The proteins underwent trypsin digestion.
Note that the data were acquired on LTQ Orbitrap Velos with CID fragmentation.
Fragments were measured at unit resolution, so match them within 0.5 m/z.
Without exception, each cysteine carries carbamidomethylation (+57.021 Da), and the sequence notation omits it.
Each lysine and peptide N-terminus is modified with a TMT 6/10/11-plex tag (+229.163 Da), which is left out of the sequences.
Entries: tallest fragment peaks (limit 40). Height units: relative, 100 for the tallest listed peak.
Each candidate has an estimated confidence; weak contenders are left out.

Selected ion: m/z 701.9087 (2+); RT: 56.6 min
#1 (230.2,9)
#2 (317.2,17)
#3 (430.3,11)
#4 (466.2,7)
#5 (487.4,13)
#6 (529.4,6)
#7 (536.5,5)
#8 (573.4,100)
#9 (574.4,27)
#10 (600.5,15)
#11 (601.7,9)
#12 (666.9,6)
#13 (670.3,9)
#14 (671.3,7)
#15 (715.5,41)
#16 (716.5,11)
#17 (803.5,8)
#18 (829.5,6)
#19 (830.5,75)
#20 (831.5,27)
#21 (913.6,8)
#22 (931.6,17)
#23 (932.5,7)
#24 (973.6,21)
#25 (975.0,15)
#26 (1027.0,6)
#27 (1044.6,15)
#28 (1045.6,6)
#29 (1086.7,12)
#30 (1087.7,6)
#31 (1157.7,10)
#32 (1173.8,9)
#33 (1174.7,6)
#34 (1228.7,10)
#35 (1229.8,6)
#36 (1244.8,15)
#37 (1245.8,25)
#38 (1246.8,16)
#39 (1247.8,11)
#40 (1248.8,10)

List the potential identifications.
SLGLDDTILAR
Match probability: 99%

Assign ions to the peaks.
* 573.4 = y5+
* 830.5 = b6+
* 715.5 = b5+
* 574.4 = y5+ M+1
* 831.5 = b6+ M+1
* 973.6 = y9+
* 931.6 = b7+
* 317.2 = b1+
* 1044.6 = b8+
* 600.5 = b4+
* 487.4 = b3+
* 1086.7 = y10+
* 716.5 = b5+ M+1
* 430.3 = b2+
* 1228.7 = b10+
* 1157.7 = b9+
* 803.5 = y7+
* 913.6 = b7-H2O+
* 932.5 = b7+ M+1
* 1045.6 = b8+ M+1
* 1087.7 = y10+ M+1
* 1229.8 = b10+ M+1

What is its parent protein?
THIF-type NAD/FAD binding fold domain-containing protein (PECAL_6P14750, A0A8J2STE8), residues 263 to 273.

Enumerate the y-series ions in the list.
y5, y7, y9 and y10.